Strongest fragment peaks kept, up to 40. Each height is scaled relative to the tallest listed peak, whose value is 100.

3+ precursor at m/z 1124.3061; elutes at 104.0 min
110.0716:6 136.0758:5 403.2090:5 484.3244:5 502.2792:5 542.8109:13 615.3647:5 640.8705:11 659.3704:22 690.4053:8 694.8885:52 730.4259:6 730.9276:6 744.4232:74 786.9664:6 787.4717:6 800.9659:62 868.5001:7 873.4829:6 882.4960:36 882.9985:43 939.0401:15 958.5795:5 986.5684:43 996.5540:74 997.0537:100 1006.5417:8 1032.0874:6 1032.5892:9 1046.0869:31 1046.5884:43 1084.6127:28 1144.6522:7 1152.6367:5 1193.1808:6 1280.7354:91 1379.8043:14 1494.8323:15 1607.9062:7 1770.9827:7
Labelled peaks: 1084.61 = y(9); 542.81 = y(9)(2+); 1280.74 = y(11) +PV; 640.87 = y(11)(2+); 1379.80 = y(12) +V; 690.41 = y(12)(2+); 1494.83 = y(13) +D; 1607.91 = y(14) +I; 1770.98 = y(15) +Y; 1144.65 = y(20)(2+); 1193.18 = y(21)(2+) +P; 484.32 = b(4); 873.48 = b(7) +PEY; 986.57 = b(8) +L; 659.37 = b(11)(2+) +PPH; 694.89 = b(12)(2+) +A; 744.42 = b(13)(2+) +V; 800.97 = b(14)(2+) +I; 882.50 = b(15)(2+) +Y; 939.04 = b(16)(2+) +I; 996.55 = b(17)(2+) +D; 1046.09 = b(18)(2+) +V; 958.58 = a(8); 403.21 = internal PPHA; 502.28 = internal PPHAV; 615.36 = internal PPHAVI; 110.07 = imm H; 136.08 = imm Y; 883.00 = b(15)(2+) 13C; 997.05 = b(17)(2+) 13C; 1046.59 = b(18)(2+) 13C
Plausible peptides:
1. RLTLPEYLPPHAVIYIDVPVPEVQSRIQK	high
Molecular formula: C157H252N40O42; Calculated mass: 3369.8813 Da; Precursor error: +4.5 ppm; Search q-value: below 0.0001; Protein: NADH dehydrogenase [ubiquinone] 1 alpha subcomplex subunit 10, mitochondrial (Ndufa10, Q99LC3); Location: 192-220; Protein's organism: Mus musculus; Observed mass: 3369.896 Da; Order taken from the database: R1-L4, P5-Y7, P10-H11, P19-V20, P21-K29

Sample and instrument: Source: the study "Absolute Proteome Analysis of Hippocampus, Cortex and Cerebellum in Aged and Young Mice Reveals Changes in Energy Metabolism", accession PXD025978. Origin (species): Mus musculus. Experimental condition: strain: C57BL/10J; extract: SDS lysate, MED FASP LysC and trypsin digest. Protease: trypsin. For these measurements the instrument was Q Exactive HF and fragmentation was done by HCD.